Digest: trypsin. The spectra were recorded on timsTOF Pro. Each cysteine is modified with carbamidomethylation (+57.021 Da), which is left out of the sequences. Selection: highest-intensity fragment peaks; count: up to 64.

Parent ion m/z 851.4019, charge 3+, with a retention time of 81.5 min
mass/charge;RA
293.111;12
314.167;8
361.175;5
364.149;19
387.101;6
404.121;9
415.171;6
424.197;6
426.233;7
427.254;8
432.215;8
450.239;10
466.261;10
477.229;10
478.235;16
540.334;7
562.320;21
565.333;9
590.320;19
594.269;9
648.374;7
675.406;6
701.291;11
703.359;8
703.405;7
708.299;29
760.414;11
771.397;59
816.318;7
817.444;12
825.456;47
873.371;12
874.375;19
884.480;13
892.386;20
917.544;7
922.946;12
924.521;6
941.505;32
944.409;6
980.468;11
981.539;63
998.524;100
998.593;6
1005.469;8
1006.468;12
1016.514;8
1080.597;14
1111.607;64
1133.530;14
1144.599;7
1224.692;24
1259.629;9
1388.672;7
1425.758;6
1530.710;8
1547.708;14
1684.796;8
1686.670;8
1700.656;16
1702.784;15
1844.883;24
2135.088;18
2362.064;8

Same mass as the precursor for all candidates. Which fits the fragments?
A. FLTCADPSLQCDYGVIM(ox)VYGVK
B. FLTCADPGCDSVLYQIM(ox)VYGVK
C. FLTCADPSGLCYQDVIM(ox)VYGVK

Choose A, FLTCADPSLQCDYGVIM(ox)VYGVK.

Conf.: 99%
Peak labels: 466.26 y(4), 565.33 y(5), 825.46 y(7), 924.52 y(8), 981.54 y(9), 1144.60 y(10), 1259.63 y(11), 1547.71 y(13), 1844.88 y(16), 922.95 y(16)++, 980.47 y(17)++, 708.30 b(6), 892.39 b(8), 1005.47 b(9), 1133.53 b(10), 648.37 y(6)-CH4SO, 917.54 y(9)-CH4SO, 1530.71 y(13)-NH3, 874.38 b(8)-H2O, 404.12 int QCD, 426.23 int PSLQ, 701.29 int PSLQCD
Looks chimeric with: YEALLLGGLPEEGLAR, charge 2, m/z 850.96; its peaks: 293.11 b(2), 364.15 b(3), 477.23 b(4), 590.32 b(5), 771.40 y(7), 817.44 b(8), 884.48 y(8), 941.51 y(9), 998.52 y(10), 1111.61 y(11), 1224.69 y(12)